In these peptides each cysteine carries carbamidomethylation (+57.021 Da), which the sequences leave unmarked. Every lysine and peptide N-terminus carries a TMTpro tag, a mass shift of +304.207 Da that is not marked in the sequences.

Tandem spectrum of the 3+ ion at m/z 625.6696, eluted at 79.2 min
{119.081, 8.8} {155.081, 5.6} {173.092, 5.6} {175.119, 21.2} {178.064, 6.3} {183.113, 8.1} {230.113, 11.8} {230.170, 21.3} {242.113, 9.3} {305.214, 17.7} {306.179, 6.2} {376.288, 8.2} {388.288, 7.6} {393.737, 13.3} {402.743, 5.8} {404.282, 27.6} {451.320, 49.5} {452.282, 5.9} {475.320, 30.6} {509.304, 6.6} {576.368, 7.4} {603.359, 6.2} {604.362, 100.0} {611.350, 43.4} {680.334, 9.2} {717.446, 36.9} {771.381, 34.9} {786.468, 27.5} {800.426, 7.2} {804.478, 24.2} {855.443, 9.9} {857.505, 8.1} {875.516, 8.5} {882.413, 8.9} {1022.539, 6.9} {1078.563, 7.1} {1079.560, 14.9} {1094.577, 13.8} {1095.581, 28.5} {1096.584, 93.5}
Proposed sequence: VAELSATQCCK - 0.99
Modified residues: only the fixed ones | Monoisotopic mass: 1873.9887 Da | Source protein: DDB1- and CUL4-associated factor 8 (DCAF8, Q5TAQ9) | Location: 264-274 | Taxon: Homo sapiens | Order not shown by the fragments: T7-Q8
Fragment annotation:
{119.081, 8.8} [unassigned] {155.081, 5.6} [AT-H2O internal] {173.092, 5.6} [AT internal] {175.119, 21.2} [unassigned] {178.064, 6.3} [unassigned] {183.113, 8.1} [unassigned] {230.113, 11.8} [TQ internal] {230.170, 21.3} [unassigned] {242.113, 9.3} [unassigned] {305.214, 17.7} [whole tag] {306.179, 6.2} [y2 2+] {376.288, 8.2} [a1] {388.288, 7.6} [unassigned] {393.737, 13.3} [unassigned] {402.743, 5.8} [unassigned] {404.282, 27.6} [b1] {451.320, 49.5} [y1] {452.282, 5.9} [unassigned] {475.320, 30.6} [b2] {509.304, 6.6} [unassigned] {576.368, 7.4} [a3] {603.359, 6.2} [unassigned] {604.362, 100.0} [b3] {611.350, 43.4} [y2] {680.334, 9.2} [unassigned] {717.446, 36.9} [b4] {771.381, 34.9} [y3] {786.468, 27.5} [b5-H2O] {800.426, 7.2} [unassigned] {804.478, 24.2} [b5] {855.443, 9.9} [unassigned] {857.505, 8.1} [b6-H2O] {875.516, 8.5} [b6] {882.413, 8.9} [y4-NH3] {1022.539, 6.9} [unassigned] {1078.563, 7.1} [unassigned] {1079.560, 14.9} [unassigned] {1094.577, 13.8} [unassigned] {1095.581, 28.5} [unassigned] {1096.584, 93.5} [unassigned]

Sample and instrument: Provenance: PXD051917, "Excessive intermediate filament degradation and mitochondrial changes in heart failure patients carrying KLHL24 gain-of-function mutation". organism=Homo sapiens. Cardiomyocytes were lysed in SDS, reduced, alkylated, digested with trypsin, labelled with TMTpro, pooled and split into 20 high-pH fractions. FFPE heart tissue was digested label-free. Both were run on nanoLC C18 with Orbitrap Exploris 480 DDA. The protein sample was treated with trypsin for digestion. Recorded with HCD fragmentation (instrument: Orbitrap Exploris 480).